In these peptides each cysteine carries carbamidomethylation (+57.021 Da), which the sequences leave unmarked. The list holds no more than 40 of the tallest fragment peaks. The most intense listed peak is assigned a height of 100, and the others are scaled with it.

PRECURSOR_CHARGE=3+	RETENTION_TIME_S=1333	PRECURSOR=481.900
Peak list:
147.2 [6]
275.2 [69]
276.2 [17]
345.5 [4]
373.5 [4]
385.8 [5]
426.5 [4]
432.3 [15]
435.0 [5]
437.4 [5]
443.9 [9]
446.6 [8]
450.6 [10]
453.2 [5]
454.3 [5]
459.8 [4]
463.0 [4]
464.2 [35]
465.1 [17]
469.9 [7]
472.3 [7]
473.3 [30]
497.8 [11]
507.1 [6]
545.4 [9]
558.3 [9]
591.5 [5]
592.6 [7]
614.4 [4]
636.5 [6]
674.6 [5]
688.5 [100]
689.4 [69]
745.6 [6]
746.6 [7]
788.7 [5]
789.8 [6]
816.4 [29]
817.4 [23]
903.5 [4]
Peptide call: SHVAYPDELNNGK
Match probability: 90%
Could also be: n/a
Modified residues: none; Chemical formula: C62H94N18O22; Monoisotopic mass: 1442.6790 Da; Share of listed intensity explained: 14%; Backbone bonds with an ion: 5 of 12; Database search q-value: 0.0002; Neutral mass: 1442.678 Da
Assignments: 147.2 [y1], 385.8 [b7^2+], 432.3 [y4], 443.9 [y8^2+], 450.6 [b8^2+], 497.8 [b9-H2O^2+], 507.1 [b9^2+], 545.4 [y5], 558.3 [b5]

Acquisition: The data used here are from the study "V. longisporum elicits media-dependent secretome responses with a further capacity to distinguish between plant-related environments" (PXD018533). Sample: Verticillium longisporum. Supernatant proteins precipitated with TCA/acetone, separated by 12% SDS-PAGE, lanes cut into ten slices, in-gel trypsin digestion; C18 PepMap nano-LC with LTQ Velos Pro MS/MS; Proteome Discoverer Sequest/Mascot search, spectral counting. Conditions of this sample: strain: Vl43; material: culture supernatant (exoproteome); medium: simulated xylem medium; time: 4 days in test medium after 4 days pre-culture. The digestion used trypsin. Instrument = LTQ Orbitrap Velos; fragmentation = CID. Fragment m/z values are accurate only to about 0.5.